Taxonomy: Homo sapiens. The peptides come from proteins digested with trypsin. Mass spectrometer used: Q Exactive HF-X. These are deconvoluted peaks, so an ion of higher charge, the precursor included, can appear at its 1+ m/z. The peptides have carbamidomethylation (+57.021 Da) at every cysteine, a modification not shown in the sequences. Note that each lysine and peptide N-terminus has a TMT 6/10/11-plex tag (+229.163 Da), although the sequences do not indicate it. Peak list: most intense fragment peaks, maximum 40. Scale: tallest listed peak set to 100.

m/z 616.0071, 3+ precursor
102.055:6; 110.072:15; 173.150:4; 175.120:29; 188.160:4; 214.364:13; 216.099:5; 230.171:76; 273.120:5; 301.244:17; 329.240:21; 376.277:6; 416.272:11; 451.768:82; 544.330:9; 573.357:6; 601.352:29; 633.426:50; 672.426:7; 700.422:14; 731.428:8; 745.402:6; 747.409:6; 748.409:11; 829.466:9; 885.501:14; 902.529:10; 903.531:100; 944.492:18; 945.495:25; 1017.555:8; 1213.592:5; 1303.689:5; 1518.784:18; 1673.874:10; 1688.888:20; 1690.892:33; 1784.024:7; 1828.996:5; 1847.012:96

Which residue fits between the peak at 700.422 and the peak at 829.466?
For a gap of 129.044, the match is glutamate (E), with residue mass 129.043.

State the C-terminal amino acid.
It is arginine (R).

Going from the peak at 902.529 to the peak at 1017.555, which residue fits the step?
The spacing of 115.026 matches aspartate (D), whose residue mass is 115.027.

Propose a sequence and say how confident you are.
* VSQGVEDGPDTKR, probability 0.99

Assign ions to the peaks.
102.055 imm(E), 175.120 y1, 216.099 SQ internal, 230.171 whole tag, 273.120 SQG internal, 301.244 a1, 329.240 b1, 416.272 b2, 451.768 y6++, 544.330 b3, 573.357 a4, 601.352 b4, 633.426 y3, 672.426 a5, 700.422 b5, 731.428 y4-NH3, 829.466 b6, 885.501 y6-NH3, 902.529 y6, 944.492 b7, 1017.555 y7, 1213.592 b10

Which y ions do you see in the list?
y1, y3, y6 and y7.